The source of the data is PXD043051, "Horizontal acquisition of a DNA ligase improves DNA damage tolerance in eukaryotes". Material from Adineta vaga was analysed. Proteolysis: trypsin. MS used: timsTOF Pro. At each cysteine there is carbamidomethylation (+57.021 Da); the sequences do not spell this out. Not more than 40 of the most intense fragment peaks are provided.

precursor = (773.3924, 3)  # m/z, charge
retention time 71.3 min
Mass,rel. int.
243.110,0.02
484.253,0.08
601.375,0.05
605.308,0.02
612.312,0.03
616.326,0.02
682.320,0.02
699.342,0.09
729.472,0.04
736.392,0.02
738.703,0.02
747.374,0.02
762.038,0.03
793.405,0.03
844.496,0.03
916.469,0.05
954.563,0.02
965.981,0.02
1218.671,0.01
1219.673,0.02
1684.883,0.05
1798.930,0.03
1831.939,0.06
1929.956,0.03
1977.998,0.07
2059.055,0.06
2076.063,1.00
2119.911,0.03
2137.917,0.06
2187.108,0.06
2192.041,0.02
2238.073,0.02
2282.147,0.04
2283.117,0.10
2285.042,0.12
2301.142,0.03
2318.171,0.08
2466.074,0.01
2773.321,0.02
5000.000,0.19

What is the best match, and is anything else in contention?
NQPFFVNHDDFLDKPILMK (firm)

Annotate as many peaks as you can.
b2 (243.110), y5 (601.375), int PFFVN (605.308), y6 (729.472), y12²⁺ (736.392), y13²⁺ (793.405), y7 (844.496), y15²⁺ (916.469), y10 (1219.673), y14 (1684.883), y15 (1831.939), y17-NH3 (2059.055), y17 (2076.063), y18-NH3 (2187.108), precursor (2318.171)